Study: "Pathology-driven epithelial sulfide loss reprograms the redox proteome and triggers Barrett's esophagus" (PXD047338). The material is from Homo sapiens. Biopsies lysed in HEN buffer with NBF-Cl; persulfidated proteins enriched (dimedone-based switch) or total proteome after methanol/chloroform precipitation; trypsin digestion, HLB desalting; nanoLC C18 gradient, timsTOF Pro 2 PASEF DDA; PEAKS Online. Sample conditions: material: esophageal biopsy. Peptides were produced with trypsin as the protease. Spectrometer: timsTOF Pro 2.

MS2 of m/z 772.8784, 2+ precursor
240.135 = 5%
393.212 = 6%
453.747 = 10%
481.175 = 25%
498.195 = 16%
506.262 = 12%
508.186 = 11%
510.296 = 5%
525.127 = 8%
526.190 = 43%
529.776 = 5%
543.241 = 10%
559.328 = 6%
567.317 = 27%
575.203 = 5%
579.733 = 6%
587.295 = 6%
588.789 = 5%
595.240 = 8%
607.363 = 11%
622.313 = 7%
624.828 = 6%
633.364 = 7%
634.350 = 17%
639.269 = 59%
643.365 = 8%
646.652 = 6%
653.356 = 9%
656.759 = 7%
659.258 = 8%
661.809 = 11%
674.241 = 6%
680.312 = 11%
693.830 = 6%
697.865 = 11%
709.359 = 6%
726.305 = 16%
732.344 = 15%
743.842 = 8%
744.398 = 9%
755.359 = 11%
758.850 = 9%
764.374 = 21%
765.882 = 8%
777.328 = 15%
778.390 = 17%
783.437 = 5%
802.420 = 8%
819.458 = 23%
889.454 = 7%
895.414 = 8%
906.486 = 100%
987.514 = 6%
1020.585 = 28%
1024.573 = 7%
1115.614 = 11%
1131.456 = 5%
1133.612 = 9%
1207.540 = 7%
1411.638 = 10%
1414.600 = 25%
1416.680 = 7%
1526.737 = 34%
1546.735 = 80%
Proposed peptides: {"(pyro)-QGQDNLSSVKETQK": "strong"}
Theoretical neutral mass: 1543.7478 Da
Matched intensity: 42%
Backbone bonds with an ion: 6 of 13
Taxon: Homo sapiens
Precursor neutral mass: 1543.742 Da
Order not fixed by the main ion series: Q1-Q3, S8-V9, K10-K14
Peak annotations: {"453.75": "y8(2+)", "498.20": "a5", "508.19": "b5-H2O", "510.30": "y9(2+)", "526.19": "b5", "567.32": "y10(2+)", "624.83": "y11(2+)", "633.36": "y5", "639.27": "b6", "726.31": "b7", "764.37": "parent-NH3(2+)", "802.42": "y7-NH3", "819.46": "y7", "889.45": "y8-NH3", "906.49": "y8", "1115.61": "y10-H2O", "1133.61": "y10", "1416.68": "y13-NH3"}